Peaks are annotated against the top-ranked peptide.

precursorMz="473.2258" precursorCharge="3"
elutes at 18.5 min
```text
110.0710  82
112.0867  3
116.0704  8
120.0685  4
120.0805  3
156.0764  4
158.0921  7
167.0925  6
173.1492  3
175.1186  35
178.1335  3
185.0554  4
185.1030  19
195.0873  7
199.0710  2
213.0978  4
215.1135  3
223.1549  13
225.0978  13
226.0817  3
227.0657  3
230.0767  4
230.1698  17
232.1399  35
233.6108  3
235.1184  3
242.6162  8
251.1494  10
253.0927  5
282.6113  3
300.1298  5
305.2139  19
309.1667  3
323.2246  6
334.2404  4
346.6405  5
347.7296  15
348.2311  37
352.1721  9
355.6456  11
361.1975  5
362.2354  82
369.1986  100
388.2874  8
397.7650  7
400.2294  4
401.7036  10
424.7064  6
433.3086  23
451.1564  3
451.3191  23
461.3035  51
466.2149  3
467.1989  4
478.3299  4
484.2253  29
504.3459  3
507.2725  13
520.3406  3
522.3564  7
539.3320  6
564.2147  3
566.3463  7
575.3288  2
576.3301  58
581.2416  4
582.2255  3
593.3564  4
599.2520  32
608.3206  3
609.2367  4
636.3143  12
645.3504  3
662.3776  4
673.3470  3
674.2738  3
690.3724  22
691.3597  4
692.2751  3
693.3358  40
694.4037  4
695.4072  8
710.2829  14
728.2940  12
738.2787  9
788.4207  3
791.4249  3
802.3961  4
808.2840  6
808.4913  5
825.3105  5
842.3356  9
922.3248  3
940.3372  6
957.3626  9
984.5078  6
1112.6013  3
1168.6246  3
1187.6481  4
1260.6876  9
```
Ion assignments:
- y1, 175.1186
- y2, 232.1399
- y3, 369.1986
- y3^2, 185.1030
- y4, 484.2253
- y4^2, 242.6162
- y5, 599.2520
- y5^2, 300.1298
- y6, 728.2940
- y7, 842.3356
- y8, 957.3626
- b1, 362.2354
- b2, 461.3035
- b3, 576.3301
- b4, 690.3724
- y1-17, 158.0921
- y2-17, 215.1135
- y3-17, 352.1721
- y4-18, 466.2149
- y4-17, 467.1989
- y4-18^2, 233.6108
- y5-18, 581.2416
- y5-17, 582.2255
- y6-18, 710.2829
- y6-18^2, 355.6456
- y7-17, 825.3105
- y8-17, 940.3372
- b4-17, 673.3470
- b5-17, 802.3961
- a1, 334.2404
- a2, 433.3086
- a4, 662.3776
- internal-HG-28, 167.0925
- internal-HG, 195.0873
- internal-DH-28, 225.0978
- internal-DN, 230.0767
- internal-DH, 253.0927
- Imm-H, 110.0710
- Imm-R-17, 112.0867
- whole tag, 305.2139
Possible peptides:
1. (tmtpro)-GVDNEDDHGR, 0.99
Mods: a TMTpro tag on the N-terminus
Chemical formula: C50[13C]7H89N17[15N]2O23
Mass error: +0.1 ppm
Bond coverage: 9 of 9
Protein match: Transforming growth factor beta-3 proprotein (Tgfb3, P17125)
Order not fixed by the main ion series: none

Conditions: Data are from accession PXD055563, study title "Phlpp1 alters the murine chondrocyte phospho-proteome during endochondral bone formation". The specimen is from Mus musculus. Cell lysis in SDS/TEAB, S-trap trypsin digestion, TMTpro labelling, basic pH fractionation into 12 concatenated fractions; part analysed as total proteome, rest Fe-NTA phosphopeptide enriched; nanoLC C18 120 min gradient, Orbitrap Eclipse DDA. Conditions of this sample: material: chondrocytes; extract: total protein (unenriched); fraction: 03. Digestion: trypsin.